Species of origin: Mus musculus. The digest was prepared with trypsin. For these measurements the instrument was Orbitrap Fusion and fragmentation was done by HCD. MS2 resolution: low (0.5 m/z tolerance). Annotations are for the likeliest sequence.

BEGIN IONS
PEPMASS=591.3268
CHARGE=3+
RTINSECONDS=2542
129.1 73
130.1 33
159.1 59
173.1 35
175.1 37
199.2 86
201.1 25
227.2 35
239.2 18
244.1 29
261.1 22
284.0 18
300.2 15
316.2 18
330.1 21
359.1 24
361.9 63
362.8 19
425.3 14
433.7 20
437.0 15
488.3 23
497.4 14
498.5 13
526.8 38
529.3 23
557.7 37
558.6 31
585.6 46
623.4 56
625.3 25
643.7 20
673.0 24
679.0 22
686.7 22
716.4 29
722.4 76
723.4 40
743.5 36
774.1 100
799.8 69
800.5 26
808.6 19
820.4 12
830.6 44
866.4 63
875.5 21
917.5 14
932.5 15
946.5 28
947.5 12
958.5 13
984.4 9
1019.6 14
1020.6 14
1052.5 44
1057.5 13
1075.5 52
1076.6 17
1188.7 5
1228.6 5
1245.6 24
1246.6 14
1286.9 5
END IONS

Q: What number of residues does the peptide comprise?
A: Length: 15 residues.

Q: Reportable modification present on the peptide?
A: No modification to report.

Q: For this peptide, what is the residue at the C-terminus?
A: Arginine, symbol R.

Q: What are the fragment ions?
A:
y1 175.1
y4 488.3
y6 716.4
y7 2+ 437.0
y9 2+ 557.7
y13 2+ 808.6
b3 244.1
b5 529.3
b14 2+ 799.8
a2 129.1
b12 2+ or y11 2+ 686.7
precursor-H2O 3+ 585.6

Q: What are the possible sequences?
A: GVSREEIEREVSILR, probability 99%

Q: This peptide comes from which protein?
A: Death-associated protein kinase 3 (Dapk3, O54784), residues 55 to 69.